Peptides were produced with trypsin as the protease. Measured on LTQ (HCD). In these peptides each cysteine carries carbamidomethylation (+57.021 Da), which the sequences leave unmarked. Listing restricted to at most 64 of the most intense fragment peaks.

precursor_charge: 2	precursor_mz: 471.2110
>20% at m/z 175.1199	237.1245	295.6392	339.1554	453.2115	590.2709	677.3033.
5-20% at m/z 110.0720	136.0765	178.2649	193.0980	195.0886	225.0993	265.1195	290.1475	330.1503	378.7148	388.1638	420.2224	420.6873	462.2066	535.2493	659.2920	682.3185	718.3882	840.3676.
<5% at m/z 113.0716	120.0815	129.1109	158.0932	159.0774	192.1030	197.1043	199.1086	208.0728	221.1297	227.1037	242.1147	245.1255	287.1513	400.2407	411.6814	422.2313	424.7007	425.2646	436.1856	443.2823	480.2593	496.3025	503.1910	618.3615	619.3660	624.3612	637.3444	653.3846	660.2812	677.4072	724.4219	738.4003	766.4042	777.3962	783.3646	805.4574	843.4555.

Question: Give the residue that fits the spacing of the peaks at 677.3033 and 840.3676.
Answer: Gap: 163.0643 | Match: tyrosine (Y) | Residue mass: 163.0633

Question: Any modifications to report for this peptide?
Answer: None.

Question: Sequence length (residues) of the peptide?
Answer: Residues: 7.

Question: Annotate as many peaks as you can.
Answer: Imm-H 110.0720, Imm-Y 136.0765, y1-NH3 158.0932, y1 175.1199, SH-CO internal 197.1043, SH internal 225.0993, a2 237.1245, b2 265.1195, y2 290.1475, y4^2 295.6392, y5-H2O^2 330.1503, y5^2 339.1554, YSH internal 388.1638, y6-H2O^2 411.6814, y6^2 420.6873, y3-NH3 436.1856, y3 453.2115, parent-H2O^2 462.2066, SHYD internal 503.1910, y4 590.2709, y5-H2O 659.2920, y5-NH3 660.2812, y5 677.3033, y6 840.3676

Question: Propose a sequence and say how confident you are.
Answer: TYSHYDR
Certainty: firm

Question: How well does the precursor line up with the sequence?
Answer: Compared with the calculated m/z (471.2092), the error amounts to +3.8 ppm.

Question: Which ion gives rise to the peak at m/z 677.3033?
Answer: m/z 677.3033 = y5; the last 5 residues (SHYDR), charge 1+.

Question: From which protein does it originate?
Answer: 4-deoxy-L-threo-5-hexosulose-uronate ketol-isomerase (kduI, Q2K139), residues 40 to 46.

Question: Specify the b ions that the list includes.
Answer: b2.